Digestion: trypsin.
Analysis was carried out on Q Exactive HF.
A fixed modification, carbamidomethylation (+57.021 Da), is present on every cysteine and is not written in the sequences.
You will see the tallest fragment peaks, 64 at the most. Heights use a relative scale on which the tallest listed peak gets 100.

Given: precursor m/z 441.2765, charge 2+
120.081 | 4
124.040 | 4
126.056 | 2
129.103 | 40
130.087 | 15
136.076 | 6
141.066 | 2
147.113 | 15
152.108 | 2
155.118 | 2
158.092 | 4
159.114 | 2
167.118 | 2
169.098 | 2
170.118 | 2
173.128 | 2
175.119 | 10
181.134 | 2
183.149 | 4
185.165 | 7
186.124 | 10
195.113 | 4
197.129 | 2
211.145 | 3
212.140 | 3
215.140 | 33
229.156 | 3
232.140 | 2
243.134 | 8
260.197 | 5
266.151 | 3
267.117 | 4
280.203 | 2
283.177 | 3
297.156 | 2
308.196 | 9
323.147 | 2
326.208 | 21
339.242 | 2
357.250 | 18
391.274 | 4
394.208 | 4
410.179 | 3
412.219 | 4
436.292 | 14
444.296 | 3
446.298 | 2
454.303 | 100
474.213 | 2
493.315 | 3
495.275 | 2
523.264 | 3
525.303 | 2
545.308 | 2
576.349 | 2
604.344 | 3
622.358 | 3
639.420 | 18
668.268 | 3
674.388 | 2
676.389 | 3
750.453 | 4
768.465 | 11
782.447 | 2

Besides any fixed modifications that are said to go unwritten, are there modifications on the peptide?
No.

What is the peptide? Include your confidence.
LEGKPPLK
P(correct): 0.99
Alternative assignments: none

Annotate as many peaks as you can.
- y1-H2O, 129.103
- y1-NH3, 130.087
- y1, 147.113
- PP-CO internal, 167.118
- PL-CO internal, 183.149
- GK internal, 186.124
- PP internal, 195.113
- PL internal, 211.145
- a2, 215.140
- b2, 243.134
- y2, 260.197
- GKP internal, 283.177
- PPL internal, 308.196
- y3-H2O, 339.242
- y3, 357.250
- EGKP internal, 412.219
- y4-H2O, 436.292
- y4, 454.303
- b5, 525.303
- b6-H2O, 604.344
- b6, 622.358
- y6, 639.420
- y7-H2O, 750.453
- y7, 768.465

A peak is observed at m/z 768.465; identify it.
The ion y7 gives the peak at m/z 768.465; it corresponds to the last 7 residues (EGKPPLK), charge 1+.